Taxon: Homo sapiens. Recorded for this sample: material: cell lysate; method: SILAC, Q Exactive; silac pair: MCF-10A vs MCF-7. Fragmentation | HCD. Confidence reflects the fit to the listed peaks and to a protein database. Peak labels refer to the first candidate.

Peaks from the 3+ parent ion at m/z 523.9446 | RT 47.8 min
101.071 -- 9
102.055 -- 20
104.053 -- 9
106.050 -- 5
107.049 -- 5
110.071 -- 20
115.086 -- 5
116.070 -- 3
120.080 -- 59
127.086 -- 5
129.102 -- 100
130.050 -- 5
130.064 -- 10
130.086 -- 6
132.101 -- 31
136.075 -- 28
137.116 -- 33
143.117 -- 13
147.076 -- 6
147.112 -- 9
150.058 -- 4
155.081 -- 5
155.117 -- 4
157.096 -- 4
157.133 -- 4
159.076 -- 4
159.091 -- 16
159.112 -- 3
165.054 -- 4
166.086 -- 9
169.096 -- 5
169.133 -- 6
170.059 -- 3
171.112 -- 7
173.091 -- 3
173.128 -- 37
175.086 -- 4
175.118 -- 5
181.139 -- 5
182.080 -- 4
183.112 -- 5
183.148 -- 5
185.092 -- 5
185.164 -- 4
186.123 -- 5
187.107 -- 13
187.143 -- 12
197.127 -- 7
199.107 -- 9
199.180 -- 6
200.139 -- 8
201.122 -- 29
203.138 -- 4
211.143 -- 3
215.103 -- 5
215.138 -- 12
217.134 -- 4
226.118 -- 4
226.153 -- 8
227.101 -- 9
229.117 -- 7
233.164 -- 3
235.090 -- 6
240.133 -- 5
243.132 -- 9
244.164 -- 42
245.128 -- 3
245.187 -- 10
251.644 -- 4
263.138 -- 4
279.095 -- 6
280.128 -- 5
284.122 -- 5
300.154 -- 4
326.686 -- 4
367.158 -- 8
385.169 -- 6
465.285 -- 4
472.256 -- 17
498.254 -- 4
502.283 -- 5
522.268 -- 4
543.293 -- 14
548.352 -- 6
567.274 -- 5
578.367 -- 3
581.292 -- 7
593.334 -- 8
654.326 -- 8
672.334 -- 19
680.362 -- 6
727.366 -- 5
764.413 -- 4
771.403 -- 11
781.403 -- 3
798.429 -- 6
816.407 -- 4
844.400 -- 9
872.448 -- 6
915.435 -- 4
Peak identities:
immonium E	102.055
immonium M	104.053
y1-H2O	129.102
y1-NH3	130.086
y1	147.112
a2	173.128
b2-H2O	183.112
b2	201.122
y2-H2O	226.153
y2	244.164
internal PEG	284.122
internal VEA	300.154
internal PEGT	385.169
y4	472.256
internal PEGTL	498.254
y5	543.293
b6-H2O	567.274
y6-H2O	654.326
y6	672.334
b7-H2O	680.362
y7	771.403
b8-H2O	781.403
y8	872.448
Top candidate: LSPEGTLTVEAPMPK
Certainty: almost certain
Chemical formula: C69H116N16O23S
Share of listed intensity explained: 39%
From protein: Heat shock protein beta-1 (HSPB1, P04792)
Position in protein: 157-171
Taxon: Homo sapiens
Residues the ladder does not order: L1-S2, P3-L7, P12-M13